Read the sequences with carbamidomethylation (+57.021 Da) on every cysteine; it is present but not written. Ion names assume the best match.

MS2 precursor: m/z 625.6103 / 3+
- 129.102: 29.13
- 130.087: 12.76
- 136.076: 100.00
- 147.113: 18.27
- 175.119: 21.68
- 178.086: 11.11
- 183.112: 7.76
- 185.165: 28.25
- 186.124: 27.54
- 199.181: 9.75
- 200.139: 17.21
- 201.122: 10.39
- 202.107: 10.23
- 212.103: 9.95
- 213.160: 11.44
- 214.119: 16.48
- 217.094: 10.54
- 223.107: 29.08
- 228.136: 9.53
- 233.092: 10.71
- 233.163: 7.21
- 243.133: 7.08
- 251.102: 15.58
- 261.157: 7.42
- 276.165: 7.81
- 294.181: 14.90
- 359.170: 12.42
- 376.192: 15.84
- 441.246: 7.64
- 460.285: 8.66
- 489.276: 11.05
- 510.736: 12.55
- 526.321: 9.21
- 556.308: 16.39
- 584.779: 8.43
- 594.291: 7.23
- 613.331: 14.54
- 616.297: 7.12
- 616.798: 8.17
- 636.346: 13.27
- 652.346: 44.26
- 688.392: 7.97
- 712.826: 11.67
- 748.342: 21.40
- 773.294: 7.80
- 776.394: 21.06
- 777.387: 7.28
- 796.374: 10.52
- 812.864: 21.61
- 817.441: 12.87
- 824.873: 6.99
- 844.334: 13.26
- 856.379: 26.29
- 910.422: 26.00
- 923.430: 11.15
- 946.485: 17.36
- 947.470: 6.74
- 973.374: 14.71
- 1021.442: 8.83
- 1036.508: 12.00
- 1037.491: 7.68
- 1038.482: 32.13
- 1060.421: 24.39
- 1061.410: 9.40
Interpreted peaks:
- y(1) +K, 147.113
- y(2) +F, 294.181
- y(3) +F, 441.246
- y(5) +PN, 652.346
- y(12)^2, 712.826
- y(13)^2 +A, 748.342
- y(14)^2 +E, 812.864
- y(15)^2 +S, 856.379
- b(2) +YS, 251.102
- y(1)-H2O, 129.102
- y(1)-NH3, 130.087
- b(2)-H2O, 233.092
- a(2), 223.107
- internal AAA, 214.119
- internal PNF, 359.170
- imm. Y, 136.076
Call: YSEAAADREDDPNFFK
Probability correct: 99%
Mods: none
Calculated mass: 1873.8119 Da
Mass error: -1.5 ppm
Backbone bonds with an ion: 8 of 15
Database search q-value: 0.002
Source protein: Glutamate dehydrogenase 1, mitochondrial (Glud1, P26443)
Protein's organism: Mus musculus
Termini: one end was not made by the enzyme

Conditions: The sample was prepared from Mus musculus. Recorded for this sample: strain: C57BL/6; material: jejunum enterocytes. The digest was prepared with trypsin. Fragmented using HCD.